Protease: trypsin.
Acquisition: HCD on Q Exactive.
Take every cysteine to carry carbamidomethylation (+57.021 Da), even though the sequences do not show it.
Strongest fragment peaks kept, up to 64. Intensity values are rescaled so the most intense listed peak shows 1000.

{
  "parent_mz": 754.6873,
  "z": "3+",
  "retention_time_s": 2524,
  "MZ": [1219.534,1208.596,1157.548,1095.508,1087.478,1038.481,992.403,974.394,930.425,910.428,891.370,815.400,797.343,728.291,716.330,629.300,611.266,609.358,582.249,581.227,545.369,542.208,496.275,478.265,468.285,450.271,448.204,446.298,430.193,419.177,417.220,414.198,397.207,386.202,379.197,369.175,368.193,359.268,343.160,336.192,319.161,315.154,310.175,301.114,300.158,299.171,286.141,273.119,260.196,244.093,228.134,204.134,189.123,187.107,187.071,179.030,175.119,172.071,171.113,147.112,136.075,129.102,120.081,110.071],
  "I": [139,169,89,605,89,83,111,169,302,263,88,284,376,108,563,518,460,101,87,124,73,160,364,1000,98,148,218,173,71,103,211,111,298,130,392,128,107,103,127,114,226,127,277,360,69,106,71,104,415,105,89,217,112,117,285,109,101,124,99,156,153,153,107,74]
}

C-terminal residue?
R, that is, arginine.

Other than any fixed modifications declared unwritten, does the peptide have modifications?
No modifications to list.

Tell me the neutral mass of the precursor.
Taking the proton mass 1.00728 off the m/z and then multiplying by 3 gives 2261.040 Da.

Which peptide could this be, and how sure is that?
* AENHEFYTLGGLDVSPDNQR [very strong, 99%]

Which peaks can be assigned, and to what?
110.071 -> H immonium | 120.081 -> F immonium | 136.075 -> Y immonium | 175.119 -> y1 | 228.134 -> internal-LGG | 286.141 -> internal-GLD | 315.154 -> y5²⁺ | 343.160 -> internal-GGLD | 417.220 -> y3 | 581.227 -> b5 | 629.300 -> y5 | 716.330 -> y6 | 728.291 -> b6 | 815.400 -> y7 | 891.370 -> b7 | 930.425 -> y8 | 974.394 -> b8-H2O | 992.403 -> b8 | 1087.478 -> b9-H2O | 1157.548 -> y11 | 1219.534 -> b11

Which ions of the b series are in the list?
b5, b6, b7, b8 and b11.